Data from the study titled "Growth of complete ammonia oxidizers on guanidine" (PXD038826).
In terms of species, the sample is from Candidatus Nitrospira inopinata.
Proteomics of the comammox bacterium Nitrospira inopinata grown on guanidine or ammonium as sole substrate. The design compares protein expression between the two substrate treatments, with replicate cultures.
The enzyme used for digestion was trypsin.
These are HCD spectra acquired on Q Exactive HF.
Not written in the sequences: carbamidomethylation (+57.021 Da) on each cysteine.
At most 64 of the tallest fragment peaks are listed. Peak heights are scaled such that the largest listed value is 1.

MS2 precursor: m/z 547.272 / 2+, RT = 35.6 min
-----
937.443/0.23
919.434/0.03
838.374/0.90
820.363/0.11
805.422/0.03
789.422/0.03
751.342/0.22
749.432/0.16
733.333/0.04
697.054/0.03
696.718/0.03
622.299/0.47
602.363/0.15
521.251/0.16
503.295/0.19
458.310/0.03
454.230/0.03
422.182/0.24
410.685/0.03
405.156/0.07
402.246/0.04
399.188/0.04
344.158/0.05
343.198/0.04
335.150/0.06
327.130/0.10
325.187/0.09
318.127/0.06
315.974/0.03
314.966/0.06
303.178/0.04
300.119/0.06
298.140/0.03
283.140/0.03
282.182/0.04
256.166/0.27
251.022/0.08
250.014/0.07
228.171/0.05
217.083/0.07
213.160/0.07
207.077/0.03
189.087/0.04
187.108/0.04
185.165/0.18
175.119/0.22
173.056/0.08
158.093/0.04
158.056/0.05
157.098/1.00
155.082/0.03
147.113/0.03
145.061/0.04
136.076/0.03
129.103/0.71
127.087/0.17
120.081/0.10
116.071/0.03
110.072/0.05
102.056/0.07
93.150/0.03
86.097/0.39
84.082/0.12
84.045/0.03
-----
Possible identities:
  (carb)-LVSETVSCR | 0.85
Calculated monoisotopic mass: 1092.5234 Da | Share of listed intensity explained: 70% | Cleavages seen: 8 of 8 | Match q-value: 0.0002
Ions assigned: 84.045 -> E-H2O immonium, 86.097 -> L/I immonium, 102.056 -> E immonium, 129.103 -> a1, 157.098 -> b1, 158.093 -> y1-NH3, 175.119 -> y1, 187.108 -> internal VS, 189.087 -> internal SE-CO, 217.083 -> internal SE, 228.171 -> a2, 256.166 -> b2, 318.127 -> y2-NH3, 325.187 -> b3-H2O, 335.150 -> y2, 343.198 -> b3, 405.156 -> y3-NH3, 410.685 -> y7-H2O++, 422.182 -> y3, 454.230 -> b4-H2O, 521.251 -> y4, 622.299 -> y5, 733.333 -> y6-H2O, 751.342 -> y6, 820.363 -> y7-H2O, 838.374 -> y7, 937.443 -> y8